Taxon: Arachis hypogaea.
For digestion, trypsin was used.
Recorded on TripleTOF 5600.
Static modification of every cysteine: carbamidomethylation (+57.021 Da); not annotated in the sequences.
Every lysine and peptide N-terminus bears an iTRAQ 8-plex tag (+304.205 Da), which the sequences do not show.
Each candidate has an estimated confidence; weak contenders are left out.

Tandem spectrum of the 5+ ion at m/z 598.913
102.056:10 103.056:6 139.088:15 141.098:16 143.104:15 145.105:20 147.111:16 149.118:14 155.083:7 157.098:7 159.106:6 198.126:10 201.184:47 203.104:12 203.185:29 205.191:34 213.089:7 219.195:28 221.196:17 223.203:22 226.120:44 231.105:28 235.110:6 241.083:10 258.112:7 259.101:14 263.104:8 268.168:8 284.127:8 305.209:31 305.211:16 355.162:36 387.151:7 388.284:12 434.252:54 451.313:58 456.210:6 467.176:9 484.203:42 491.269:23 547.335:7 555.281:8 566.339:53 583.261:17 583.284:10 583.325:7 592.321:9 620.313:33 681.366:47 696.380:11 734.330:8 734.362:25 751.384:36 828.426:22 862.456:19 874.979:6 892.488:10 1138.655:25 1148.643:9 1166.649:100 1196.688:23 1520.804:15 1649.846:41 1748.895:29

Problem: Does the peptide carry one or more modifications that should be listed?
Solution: The answer is no.

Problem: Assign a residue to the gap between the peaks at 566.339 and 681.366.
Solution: The spacing of 115.027 matches aspartate (D), whose residue mass is 115.027.

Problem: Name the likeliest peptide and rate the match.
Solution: EGENKPQEEVIATEFDDK, probability 0.99

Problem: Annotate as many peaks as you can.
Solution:
ion	m/z
y1	451.313
y2	566.339
y3	681.366
y4	828.426
b1	434.252
b2	491.269
b3	620.313
b4	734.362
b5	1166.649
b7^2	696.380
b8	1520.804
b9	1649.846
b10	1748.895
b5-18	1148.643
a3	592.321
a5	1138.655
whole tag	305.209

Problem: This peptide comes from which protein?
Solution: Dehydrin (Ahy_A07g036249, A0A445CFL9), residues 33 to 50; the same sequence is also encoded elsewhere (other genes: 1).

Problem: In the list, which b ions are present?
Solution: b1, b2, b3, b4, b5, b7, b8, b9 and b10.

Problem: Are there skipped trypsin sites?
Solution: No missed cleavages.

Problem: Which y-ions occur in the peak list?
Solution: y1, y2, y3 and y4.